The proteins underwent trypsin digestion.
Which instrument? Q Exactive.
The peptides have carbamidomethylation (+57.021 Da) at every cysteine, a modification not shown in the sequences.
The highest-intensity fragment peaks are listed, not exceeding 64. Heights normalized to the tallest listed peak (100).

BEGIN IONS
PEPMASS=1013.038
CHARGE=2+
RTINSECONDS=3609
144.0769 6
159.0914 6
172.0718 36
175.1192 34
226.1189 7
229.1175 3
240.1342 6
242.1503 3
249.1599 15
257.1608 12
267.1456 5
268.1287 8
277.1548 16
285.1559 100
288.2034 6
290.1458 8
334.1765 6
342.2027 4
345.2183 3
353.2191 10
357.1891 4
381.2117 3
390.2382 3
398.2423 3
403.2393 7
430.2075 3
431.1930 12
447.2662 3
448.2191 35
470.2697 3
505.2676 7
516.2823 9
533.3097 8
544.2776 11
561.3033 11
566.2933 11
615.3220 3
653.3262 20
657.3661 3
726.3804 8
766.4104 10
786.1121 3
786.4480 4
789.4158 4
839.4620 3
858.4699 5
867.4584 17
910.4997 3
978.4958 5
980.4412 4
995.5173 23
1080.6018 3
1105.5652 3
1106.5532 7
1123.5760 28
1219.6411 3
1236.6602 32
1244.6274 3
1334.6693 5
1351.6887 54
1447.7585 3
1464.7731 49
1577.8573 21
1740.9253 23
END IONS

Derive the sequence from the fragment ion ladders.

The precursor sits at m/z 1013.038 with charge 2+, so the neutral mass is 2024.061 Da.

y ions read from the C-terminal end; the starting point is water plus a proton (19.018):
y1 175.1192: +156.1014 = R
y2 290.1458: +115.0266 = D
y4 566.2933: +276.1475 = maybe L/I + Y; order not shown
y5 653.3262: +87.0329 = S
y6 766.4104: +113.0842 = L/I
y7 867.4584: +101.0480 = T
y8 995.5173: +128.0589 = Q
y9 1123.5760: +128.0587 = Q
y10 1236.6602: +113.0842 = L/I
y11 1351.6887: +115.0285 = D
y12 1464.7731: +113.0844 = L/I
y13 1577.8573: +113.0842 = L/I
y14 1740.9253: +163.0680 = Y
Gap between the last y ion and the whole peptide (MH+): 284.14 = maybe F + H, or Q + R; order not shown

Stepping through the b ions from the N-terminus, beginning from a proton (1.007):
b2 172.0718: +171.0645 = maybe G + N; order not shown
b3 285.1559: +113.0841 = L/I
b4 448.2191: +163.0632 = Y
b5 561.3033: +113.0842 = L/I
b7 789.4158: +228.1125 = maybe D + L/I, or E + V, or M + P; order not shown

That gives <171.0645>LYLLDLQQTLS<276.1475>DR; these steps do not settle the rest. Each L may be isoleucine.

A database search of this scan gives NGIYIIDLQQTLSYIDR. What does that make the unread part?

- NG: calculated 171.064, observed 171.0645
- YI: calculated 276.147, observed 276.1475
Calculated mass 2024.058 Da; observed 2024.061 Da.

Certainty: 99%
Annotated peaks:
mz,ion
285.1559,b3
1351.6887,y11
1464.7731,y12
172.0718,b2
448.2191,b4
175.1192,y1
1236.6602,y10
1123.5760,y9
1740.9253,y14
995.5173,y8
1577.8573,y13
653.3262,y5
867.4584,y7
277.1548,internal IY
249.1599,internal IY-CO
257.1608,a3
431.1930,b4-NH3
544.2776,b5-NH3
566.2933,y4
561.3033,b5
766.4104,y6
290.1458,y2
533.3097,a5
268.1287,b3-NH3
1106.5532,y9-NH3
505.2676,internal YIID
144.0769,a2
334.1765,internal GIY
978.4958,y8-NH3
267.1456,b3-H2O
1334.6693,y11-NH3
789.4158,b7
342.2027,internal IID
242.1503,internal LQ
1105.5652,y9-H2O
390.2382,internal IYI
657.3661,b6-NH3
229.1175,internal ID
430.2075,b4-H2O
1219.6411,y10-NH3